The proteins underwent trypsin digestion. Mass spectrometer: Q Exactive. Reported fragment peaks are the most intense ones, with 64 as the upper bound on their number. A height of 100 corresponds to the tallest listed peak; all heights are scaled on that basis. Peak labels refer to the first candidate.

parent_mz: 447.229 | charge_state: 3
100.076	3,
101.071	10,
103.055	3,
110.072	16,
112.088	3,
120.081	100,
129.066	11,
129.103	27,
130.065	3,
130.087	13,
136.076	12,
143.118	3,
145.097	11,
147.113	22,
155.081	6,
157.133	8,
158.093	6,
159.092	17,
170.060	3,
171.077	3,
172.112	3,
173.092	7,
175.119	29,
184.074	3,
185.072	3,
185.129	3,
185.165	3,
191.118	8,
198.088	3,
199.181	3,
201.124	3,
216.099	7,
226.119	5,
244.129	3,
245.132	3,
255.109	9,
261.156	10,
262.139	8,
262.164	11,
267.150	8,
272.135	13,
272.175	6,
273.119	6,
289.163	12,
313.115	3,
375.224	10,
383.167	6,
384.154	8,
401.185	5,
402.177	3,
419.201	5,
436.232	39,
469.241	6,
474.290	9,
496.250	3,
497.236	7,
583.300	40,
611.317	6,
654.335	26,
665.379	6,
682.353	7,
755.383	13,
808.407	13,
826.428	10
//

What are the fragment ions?
175.119 -> y(1) | 289.163 -> y(2) | 436.232 -> y(3) | 583.300 -> y(4) | 654.335 -> y(5) | 755.383 -> y(6) | 826.428 -> y(7) | 129.066 -> b(2) | 158.093 -> y(1)-NH3 | 272.135 -> y(2)-NH3 | 419.201 -> y(3)-NH3 | 808.407 -> y(7)-H2O | 383.167 -> b(5)-H2O | 384.154 -> b(5)-NH3 | 496.250 -> b(6)-H2O | 497.236 -> b(6)-NH3 | 101.071 -> a(2) | 145.097 -> internal AT-CO | 155.081 -> internal AT-H2O | 157.133 -> internal IA-CO | 173.092 -> internal AT | 185.129 -> internal IA | 198.088 -> internal NT-H2O | 216.099 -> internal NT | 226.119 -> internal ATA-H2O | 244.129 -> internal ATA | 255.109 -> internal GNT-H2O | 273.119 -> internal GNT | 112.088 -> R-NH3 immonium | 120.081 -> F immonium

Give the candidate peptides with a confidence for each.
AGNTGIATAFFNR (secure)

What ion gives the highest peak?
The peak at m/z 120.081 is assigned to F immonium, which represents the immonium ion of phenylalanine.

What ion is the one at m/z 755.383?
Assignment for m/z 755.383: y(6), i.e. the last 6 residues (TAFFNR), charge 1+.

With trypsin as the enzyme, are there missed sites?
No missed cleavages.